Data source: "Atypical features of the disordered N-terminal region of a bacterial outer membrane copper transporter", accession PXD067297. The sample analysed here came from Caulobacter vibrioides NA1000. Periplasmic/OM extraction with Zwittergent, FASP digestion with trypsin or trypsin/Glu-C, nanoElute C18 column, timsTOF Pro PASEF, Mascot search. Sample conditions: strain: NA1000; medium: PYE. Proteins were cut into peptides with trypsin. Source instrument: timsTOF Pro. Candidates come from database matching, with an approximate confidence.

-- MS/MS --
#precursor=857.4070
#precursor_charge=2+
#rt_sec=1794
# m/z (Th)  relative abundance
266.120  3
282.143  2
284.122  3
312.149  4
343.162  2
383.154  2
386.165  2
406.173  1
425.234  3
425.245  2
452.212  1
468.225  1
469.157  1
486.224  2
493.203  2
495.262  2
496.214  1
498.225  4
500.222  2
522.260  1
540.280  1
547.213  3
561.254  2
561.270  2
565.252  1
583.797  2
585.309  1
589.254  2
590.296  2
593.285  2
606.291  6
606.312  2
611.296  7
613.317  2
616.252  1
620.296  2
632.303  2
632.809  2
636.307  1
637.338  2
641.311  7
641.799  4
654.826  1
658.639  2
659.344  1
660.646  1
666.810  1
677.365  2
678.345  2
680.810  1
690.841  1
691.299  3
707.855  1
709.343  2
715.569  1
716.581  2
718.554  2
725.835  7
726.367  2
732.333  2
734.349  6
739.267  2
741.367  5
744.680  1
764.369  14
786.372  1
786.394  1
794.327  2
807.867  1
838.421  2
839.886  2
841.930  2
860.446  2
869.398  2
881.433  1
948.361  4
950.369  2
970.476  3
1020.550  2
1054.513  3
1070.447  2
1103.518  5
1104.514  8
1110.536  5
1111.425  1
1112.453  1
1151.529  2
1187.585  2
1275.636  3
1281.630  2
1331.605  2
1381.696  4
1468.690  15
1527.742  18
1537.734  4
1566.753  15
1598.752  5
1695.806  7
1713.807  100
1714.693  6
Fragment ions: 284.122 is b3, 498.225 is b5, 593.285 is b6-18, 611.296 is b6, 620.296 is b12^2, 732.333 is y7, 734.349 is b14^2, 764.369 is y14^2, 869.398 is y8, 1103.518 is y10, 1110.536 is b11, 1331.605 is y12, 1527.742 is y14, 1566.753 is b15, 1598.752 is y15, 1713.807 is prec
Plausible peptides:
1. DAPVDLPHHAGELDVE (high, 99%)
Theoretical neutral mass: 1712.8006 Da
Precursor mass error: -0.7 ppm
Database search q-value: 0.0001
Species: Caulobacter vibrioides
Termini: one end was not made by the enzyme